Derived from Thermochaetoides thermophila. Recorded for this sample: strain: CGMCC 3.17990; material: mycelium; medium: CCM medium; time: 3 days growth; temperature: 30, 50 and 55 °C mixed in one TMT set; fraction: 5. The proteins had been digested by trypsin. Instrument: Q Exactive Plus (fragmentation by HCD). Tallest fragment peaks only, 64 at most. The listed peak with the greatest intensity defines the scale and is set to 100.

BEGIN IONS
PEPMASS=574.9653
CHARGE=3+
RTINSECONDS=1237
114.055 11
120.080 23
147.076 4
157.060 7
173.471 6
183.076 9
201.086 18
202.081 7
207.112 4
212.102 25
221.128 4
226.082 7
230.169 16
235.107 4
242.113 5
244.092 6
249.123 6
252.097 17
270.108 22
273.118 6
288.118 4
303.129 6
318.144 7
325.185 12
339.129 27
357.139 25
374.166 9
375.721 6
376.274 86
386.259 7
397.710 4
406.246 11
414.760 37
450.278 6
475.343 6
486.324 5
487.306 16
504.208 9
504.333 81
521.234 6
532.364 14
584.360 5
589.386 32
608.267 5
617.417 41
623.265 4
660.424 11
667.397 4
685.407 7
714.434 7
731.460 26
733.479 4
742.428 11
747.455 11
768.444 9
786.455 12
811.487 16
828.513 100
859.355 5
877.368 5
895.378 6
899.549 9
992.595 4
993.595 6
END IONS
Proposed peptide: [+42.0106]-ASSSFTSNAPNLQK[+229.1629]
Chance of being right: 99%
Elemental formula: C71[13C]4H120N19[15N]O26; Precursor error: -2.7 ppm; Explained intensity: 73%; Backbone bonds with an ion: 10 of 13; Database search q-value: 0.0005; From protein: Glutamine synthetase (CTHT_0003770, G0RZQ2); Protein positions: 2-15; Order not fixed by the main ion series: S4-T6, S7-N8
Explained peaks: 828.513 [y(5)], 376.274 [y(1)], 504.333 [y(2)], 617.417 [y(3)], 414.760 [y(5)(2+)], 731.460 [y(4)], 212.102 [internal PN], 357.139 [b(4)-H2O], 120.080 [imm F], 270.108 [b(3)-H2O], 201.086 [b(2)], 487.306 [y(2)-NH3], 811.487 [y(5)-NH3], 230.169 [cleaved tag], 325.185 [internal PNL], 406.246 [y(5)-NH3(2+)], 114.055 [b(1)], 899.549 [y(6)], 183.076 [b(2)-H2O], 374.166 [internal TSNA], 504.208 [b(5)-H2O], 714.434 [y(4)-NH3], 202.081 [internal SN], 303.129 [internal TSN], 895.378 [b(9)], 450.278 [y(6)(2+)], 249.123 [internal FT], 273.118 [internal SNA], 877.368 [b(9)-H2O], 486.324 [y(2)-H2O], 288.118 [b(3)], 221.128 [internal FT-CO], 623.265 [b(6)], 207.112 [internal SF-CO], 235.107 [internal SF]